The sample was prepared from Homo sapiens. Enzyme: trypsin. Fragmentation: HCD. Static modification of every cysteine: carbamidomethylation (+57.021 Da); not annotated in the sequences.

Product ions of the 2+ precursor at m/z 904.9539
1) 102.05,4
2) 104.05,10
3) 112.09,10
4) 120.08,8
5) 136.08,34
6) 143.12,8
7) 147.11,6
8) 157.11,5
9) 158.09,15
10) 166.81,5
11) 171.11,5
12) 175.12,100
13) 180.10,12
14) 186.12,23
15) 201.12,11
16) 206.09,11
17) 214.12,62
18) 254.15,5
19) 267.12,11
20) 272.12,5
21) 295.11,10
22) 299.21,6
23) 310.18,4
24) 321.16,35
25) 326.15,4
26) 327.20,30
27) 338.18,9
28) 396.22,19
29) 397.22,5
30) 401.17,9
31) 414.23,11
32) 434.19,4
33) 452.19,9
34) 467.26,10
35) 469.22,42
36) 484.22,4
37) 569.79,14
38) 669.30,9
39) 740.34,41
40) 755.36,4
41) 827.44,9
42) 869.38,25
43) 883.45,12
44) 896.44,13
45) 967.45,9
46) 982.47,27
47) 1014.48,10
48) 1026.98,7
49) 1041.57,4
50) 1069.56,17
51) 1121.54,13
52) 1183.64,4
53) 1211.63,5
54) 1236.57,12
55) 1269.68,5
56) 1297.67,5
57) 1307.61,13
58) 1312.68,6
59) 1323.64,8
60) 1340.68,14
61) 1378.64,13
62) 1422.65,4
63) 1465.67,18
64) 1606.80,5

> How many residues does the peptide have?
Residues: 16.

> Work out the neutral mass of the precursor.
(m/z − 1.00728) × 2 = 1807.893 Da.

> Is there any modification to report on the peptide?
Yes. Modification entry: carbamylation on the N-terminus.

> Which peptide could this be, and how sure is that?
(carb)-GIISAADRLEAAEMYR [near certain, 99%]

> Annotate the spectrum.
y1 = 175.12; y2 = 338.18; y3 = 469.22; y5 = 669.30; y6 = 740.34; y7 = 869.38; y8 = 982.47; y9 2+ = 569.79; b2 = 214.12; b3 = 327.20; b4 = 414.23; b8 = 827.44; b10 = 1069.56; b12 = 1211.63; b13 = 1340.68; y1-H2O = 157.11; y1-NH3 = 158.09; y2-NH3 = 321.16; y3-NH3 = 452.19; y9-NH3 = 1121.54; y10-NH3 = 1236.57; y11-NH3 = 1307.61; y12-NH3 = 1378.64; y13-NH3 = 1465.67; b4-H2O = 396.22; b5-H2O = 467.26; a2 = 186.12; a3 = 299.21; a10 = 1041.57; a12 = 1183.64; a13 = 1312.68; precursor-NH3 2+ = 896.44; internal IS = 201.12; internal MY-CO = 267.12; internal EAA = 272.12; internal MY = 295.11; internal EAAE = 401.17; Imm-E = 102.05; Imm-M = 104.05; Imm-R-NH3 = 112.09; Imm-Y = 136.08

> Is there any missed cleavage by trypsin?
1: after R8.